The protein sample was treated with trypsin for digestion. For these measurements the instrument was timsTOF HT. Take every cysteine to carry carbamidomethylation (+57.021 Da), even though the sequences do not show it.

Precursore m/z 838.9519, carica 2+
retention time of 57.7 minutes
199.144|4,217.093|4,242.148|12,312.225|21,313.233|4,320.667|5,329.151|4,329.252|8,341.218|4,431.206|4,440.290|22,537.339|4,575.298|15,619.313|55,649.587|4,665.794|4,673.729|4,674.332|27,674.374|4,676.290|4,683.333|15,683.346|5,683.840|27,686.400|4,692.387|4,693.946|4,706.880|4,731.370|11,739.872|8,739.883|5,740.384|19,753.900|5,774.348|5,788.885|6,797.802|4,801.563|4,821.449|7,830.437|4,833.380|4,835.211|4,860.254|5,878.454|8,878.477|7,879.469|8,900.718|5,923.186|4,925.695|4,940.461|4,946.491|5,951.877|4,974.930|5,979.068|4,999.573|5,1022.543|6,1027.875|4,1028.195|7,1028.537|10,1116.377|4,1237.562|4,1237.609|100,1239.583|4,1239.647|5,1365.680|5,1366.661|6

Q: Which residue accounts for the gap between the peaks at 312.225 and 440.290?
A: A gap of 128.065 fits glutamine (Q), residue mass 128.059.

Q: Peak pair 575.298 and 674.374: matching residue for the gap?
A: The step is 99.076; valine (V) has residue mass 99.068 and matches it.

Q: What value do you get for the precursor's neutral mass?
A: By the relation M = (m/z − 1.00728) × 2, M is 1675.889 Da.

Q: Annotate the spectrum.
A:
- b2+, 199.144
- internal IQ, 242.148
- b3+, 312.225
- internal VIQ, 341.218
- b4+, 440.290
- b5+, 537.339
- y5+, 575.298
- y11++, 619.313
- y12-H2O++, 674.332
- y6+, 674.374
- y12++, 683.333
- y13-NH3++, 731.370
- y13++, 739.883
- y7+, 821.449
- prec-NH3++, 830.437
- y8+, 878.454
- y11+, 1237.609
- y12+, 1365.680

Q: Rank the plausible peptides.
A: VVIQPFDGFVLEGEK, 0.99